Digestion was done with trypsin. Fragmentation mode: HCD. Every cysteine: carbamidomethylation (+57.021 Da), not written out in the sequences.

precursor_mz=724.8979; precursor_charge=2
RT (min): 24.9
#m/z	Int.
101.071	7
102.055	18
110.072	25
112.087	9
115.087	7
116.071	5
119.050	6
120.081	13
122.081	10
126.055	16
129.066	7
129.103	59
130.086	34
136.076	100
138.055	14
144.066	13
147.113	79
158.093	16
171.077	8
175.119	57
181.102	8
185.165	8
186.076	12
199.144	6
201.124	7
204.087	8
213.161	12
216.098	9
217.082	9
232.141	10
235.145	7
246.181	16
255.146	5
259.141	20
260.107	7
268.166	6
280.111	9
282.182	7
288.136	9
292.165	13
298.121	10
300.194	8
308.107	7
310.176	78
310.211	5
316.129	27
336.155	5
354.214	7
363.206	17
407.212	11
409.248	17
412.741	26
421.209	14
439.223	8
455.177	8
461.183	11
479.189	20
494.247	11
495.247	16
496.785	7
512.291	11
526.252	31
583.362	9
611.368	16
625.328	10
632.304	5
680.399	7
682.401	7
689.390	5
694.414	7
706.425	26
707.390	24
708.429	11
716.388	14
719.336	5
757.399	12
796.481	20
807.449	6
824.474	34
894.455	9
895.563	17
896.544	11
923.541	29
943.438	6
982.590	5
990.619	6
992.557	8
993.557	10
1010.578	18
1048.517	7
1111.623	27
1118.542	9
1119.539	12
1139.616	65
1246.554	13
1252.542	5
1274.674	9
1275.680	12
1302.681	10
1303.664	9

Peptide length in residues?
Number of residues: 12.

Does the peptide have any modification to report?
Nope.

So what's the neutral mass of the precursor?
The calculation (m/z − 1.00728) × 2 returns 1447.781 Da.

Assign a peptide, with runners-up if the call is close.
RLNQVNVVSEYK
Posterior probability: 99%

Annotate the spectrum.
101.071 (immonium Q), 102.055 (immonium E), 112.087 (immonium R-NH3), 129.103 (y1-H2O), 130.086 (y1-NH3), 136.076 (immonium Y), 147.113 (y1), 199.144 (int VV), 217.082 (int SE), 292.165 (y2-H2O), 310.176 (y2), 363.206 (b6²⁺), 412.741 (b7²⁺), 421.209 (y3-H2O), 439.223 (y3), 496.785 (b9-H2O²⁺), 512.291 (b4), 526.252 (y4), 611.368 (b5), 707.390 (b6-H2O), 716.388 (prec-NH3²⁺), 796.481 (a7), 807.449 (b7-NH3), 824.474 (b7), 923.541 (b8), 992.557 (b9-H2O), 993.557 (b9-NH3), 1010.578 (b9), 1111.623 (a10), 1139.616 (b10), 1274.674 (y11-H2O), 1275.680 (y11-H2O 13C), 1302.681 (b11)

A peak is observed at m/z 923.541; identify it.
For m/z 923.541, the assignment is b8: the first 8 residues (RLNQVNVV), charge 1+.

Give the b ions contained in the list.
b4, b5, b6, b7, b8, b9, b10 and b11.